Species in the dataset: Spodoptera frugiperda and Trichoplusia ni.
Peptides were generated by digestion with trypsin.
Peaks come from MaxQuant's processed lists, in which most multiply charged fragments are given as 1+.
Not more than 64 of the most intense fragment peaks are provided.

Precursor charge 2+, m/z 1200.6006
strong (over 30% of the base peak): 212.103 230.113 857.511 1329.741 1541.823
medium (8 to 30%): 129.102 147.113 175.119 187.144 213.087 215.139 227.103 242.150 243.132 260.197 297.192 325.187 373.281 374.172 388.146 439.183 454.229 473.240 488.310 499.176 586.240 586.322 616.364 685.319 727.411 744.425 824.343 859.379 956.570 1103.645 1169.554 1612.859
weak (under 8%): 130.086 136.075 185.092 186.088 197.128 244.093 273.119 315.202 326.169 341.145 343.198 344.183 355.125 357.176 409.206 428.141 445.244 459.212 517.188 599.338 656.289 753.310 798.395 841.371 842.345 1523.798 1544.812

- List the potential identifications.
  1. GATLEDSNAPDPEFVLQQDLLK - high

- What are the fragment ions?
  - y1-H2O, 129.102
- y1-NH3, 130.086
- y1, 147.113
- int PD-CO, 185.092
- int NA, 186.088
- int TL-CO, 187.144
- int TL-H2O, 197.128
- b3-H2O, 212.103
- int PD, 213.087
- int TL, 215.139
- int PE, 227.103
- b3, 230.113
- int LQ, 242.150
- int LE, 243.132
- int QD, 244.093
- y2, 260.197
- int SNA, 273.119
- a4, 315.202
- b4-H2O, 325.187
- int TLE-H2O, 326.169
- b4, 343.198
- int TLE, 344.183
- int QDL, 357.176
- y3, 373.281
- int PEF, 374.172
- int DSNA, 388.146
- int PDPE, 439.183
- b5-H2O, 454.229
- int TLED, 459.212
- int PEFV, 473.240
- y4, 488.310
- int PEFVL, 586.322
- y5-NH3, 599.338
- y5, 616.364
- b7-H2O, 656.289
- int PDPEFV, 685.319
- y6, 744.425
- b9-H2O, 841.371
- b9-NH3, 842.345
- y7, 857.511
- b9, 859.379
- y8, 956.570
- y9, 1103.645
- y11, 1329.741
- y13-H2O, 1523.798
- y13, 1541.823
- y14, 1612.859

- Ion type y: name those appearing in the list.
  y1, y2, y3, y4, y5, y6, y7, y8, y9, y11, y13 and y14.

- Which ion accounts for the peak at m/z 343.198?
  Assignment for m/z 343.198: b4, i.e. the first 4 residues (GATL), charge 1+.

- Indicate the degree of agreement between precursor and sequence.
  Calculated m/z 1200.6001 implies an error of +0.4 ppm.

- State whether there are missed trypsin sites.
  Count: 0.